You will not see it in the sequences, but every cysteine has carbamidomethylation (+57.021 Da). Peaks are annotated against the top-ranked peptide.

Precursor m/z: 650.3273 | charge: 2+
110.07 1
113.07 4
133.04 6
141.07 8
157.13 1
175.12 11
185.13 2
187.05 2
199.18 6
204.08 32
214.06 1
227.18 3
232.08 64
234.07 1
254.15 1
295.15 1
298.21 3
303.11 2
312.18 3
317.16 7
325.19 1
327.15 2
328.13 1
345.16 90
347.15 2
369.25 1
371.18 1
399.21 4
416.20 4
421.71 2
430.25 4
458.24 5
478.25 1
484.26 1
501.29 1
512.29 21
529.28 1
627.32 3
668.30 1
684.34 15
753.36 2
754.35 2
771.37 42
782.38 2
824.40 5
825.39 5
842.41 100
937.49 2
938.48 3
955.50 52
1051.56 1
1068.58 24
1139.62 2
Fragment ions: y1 175.12, y2 312.18, y3 399.21, y4 512.29, y5 627.32, y6 684.34, y7 771.37, y8 842.41, y8 2+ 421.71, y9 955.50, y9 2+ 478.25, y10 1068.58, y11 1139.62, b2 232.08, b3 345.16, b4 458.24, b5 529.28, y2-NH3 295.15, y7-H2O 753.36, y7-NH3 754.35, y8-H2O 824.40, y8-NH3 825.39, y9-H2O 937.49, y9-NH3 938.48, y10-NH3 1051.56, b2-H2O 214.06, b3-H2O 327.15, a1 133.04, a2 204.08, a3 317.16, a4 430.25, a5 501.29, internal AL-CO 157.13, internal AL 185.13, internal LI-CO 199.18, internal LI 227.18, internal ALI 298.21, internal ALIA 369.25, immonium H 110.07
Proposed peptide: CALIASGDLSHR [50%]; alternatively CALLASGDLSHR [50%]
Mass alone cannot separate the I and L versions.
Neutral mass: 1298.640 Da

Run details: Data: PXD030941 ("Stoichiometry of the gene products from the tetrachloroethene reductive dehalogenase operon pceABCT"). The sample is from Dehalobacter restrictus. Peptides were produced with trypsin as the protease. Recorded with HCD fragmentation (instrument: Orbitrap Exploris 480).